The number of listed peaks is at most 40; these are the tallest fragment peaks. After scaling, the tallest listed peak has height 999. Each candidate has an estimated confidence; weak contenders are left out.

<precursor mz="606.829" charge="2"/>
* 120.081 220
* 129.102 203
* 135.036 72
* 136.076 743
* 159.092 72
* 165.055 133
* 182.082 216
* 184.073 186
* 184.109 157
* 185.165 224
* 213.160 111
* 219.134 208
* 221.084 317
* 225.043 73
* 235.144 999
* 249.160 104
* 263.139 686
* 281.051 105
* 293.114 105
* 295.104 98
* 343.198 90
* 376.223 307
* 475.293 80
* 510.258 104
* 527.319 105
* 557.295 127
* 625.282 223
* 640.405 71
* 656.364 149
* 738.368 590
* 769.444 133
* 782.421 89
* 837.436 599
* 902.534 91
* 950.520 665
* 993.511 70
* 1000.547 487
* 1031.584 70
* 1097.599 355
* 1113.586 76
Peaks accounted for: 182.082 [y1], 510.258 [y4], 625.282 [y5], 738.368 [y6], 837.436 [y7], 950.520 [y8], 1113.586 [y9], 557.295 [y9^2+], 263.139 [b2], 376.223 [b3], 475.293 [b4], 902.534 [b8], 1031.584 [b9], 293.114 [y2-H2O], 235.144 [a2], 185.165 [int(IV-CO)], 213.160 [int(IV)], 136.076 [Imm-Y]
Rank 1: VYIVLDKAEY
Probability: 99%
Chemical formula: C58H89N11O17
Intensity explained: 63%
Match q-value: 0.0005

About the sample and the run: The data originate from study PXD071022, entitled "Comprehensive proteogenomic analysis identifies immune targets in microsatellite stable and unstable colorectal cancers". Material from Homo sapiens was analysed. There was no protease digestion in this experiment. The instrument used was Orbitrap Ascend.